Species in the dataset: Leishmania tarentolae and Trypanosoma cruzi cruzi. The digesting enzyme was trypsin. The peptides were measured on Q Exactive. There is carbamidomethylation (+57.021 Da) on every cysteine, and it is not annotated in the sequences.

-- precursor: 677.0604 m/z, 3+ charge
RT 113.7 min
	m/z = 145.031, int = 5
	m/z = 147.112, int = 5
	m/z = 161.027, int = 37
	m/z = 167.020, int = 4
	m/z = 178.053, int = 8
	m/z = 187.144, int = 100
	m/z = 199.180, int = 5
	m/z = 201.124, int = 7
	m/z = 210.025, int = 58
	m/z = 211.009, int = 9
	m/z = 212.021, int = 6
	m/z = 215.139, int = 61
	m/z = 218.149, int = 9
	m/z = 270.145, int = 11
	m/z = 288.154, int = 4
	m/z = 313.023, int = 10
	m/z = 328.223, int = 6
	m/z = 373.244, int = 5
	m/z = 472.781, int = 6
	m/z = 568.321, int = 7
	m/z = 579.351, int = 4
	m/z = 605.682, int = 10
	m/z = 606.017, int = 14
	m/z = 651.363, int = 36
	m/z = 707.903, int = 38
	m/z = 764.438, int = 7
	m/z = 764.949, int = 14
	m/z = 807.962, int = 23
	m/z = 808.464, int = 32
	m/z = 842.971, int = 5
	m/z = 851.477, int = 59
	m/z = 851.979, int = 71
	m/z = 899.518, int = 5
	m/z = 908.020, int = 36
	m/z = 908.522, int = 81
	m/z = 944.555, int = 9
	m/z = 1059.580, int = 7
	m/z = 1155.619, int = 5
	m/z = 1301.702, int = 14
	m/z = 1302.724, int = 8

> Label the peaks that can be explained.
187.144 is a2, 851.979 is y17^2+ isotope, 215.139 is b2, 851.477 is y17^2+, 707.903 is y14^2+, 651.363 is y13^2+, 908.020 is y18^2+, 808.464 is y16^2+ isotope, 807.962 is y16^2+, 606.017 is y18^3+ isotope, 1301.702 is y13, 270.145 is int. LSS-H2O, 605.682 is y18^3+, 944.555 is y9, 218.149 is y2, 1059.580 is y10, 764.438 is y15^2+, 201.124 is y2-NH3, 328.223 is b3, 472.781 is y9^2+, 842.971 is y17-NH3^2+, 147.112 is y1, 288.154 is int. LSS

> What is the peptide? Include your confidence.
TLLSSLIGGKDAAVRETVAK
How sure: high